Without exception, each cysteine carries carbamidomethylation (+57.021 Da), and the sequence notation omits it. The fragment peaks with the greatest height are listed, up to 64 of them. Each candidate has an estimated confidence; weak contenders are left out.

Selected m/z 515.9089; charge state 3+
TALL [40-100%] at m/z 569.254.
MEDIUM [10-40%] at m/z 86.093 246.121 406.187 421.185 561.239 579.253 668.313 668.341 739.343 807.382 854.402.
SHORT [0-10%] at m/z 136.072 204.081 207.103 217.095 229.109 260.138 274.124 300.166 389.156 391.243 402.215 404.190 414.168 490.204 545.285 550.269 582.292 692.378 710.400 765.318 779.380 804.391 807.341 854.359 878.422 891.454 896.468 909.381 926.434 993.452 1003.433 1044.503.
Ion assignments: b2 at 274.124 | y3-NH3 at 389.156 | y3 at 406.187 | b3 at 421.185 | b4-H2O at 490.204 | b5-H2O at 561.239 | y4 at 569.254 | b5 at 579.253 | y5 at 668.313 | y6 at 739.343 | a7 at 779.380 | b7 at 807.382 | b8 at 878.422
Top candidate: CIFSAIDAVYCAR
How sure: confident
Next best: nothing close
PTMs: only the fixed ones; Elemental formula: C67H104N18O20S2; Theoretical neutral mass: 1544.7116 Da; Backbone bonds with an ion: 7 of 12; Organism: Homo sapiens; Residues whose order the peaks leave open: C1-I2, S4-A5, I6-D7, C11-R13

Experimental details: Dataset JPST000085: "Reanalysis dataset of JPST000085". Sample organism: Homo sapiens. Conditions of this sample: strain: 585A1 induced pluripotent stem cell line; material: cells. Peptides were generated by digestion with trypsin. The mass spectrometer used for acquisition was TripleTOF 5600.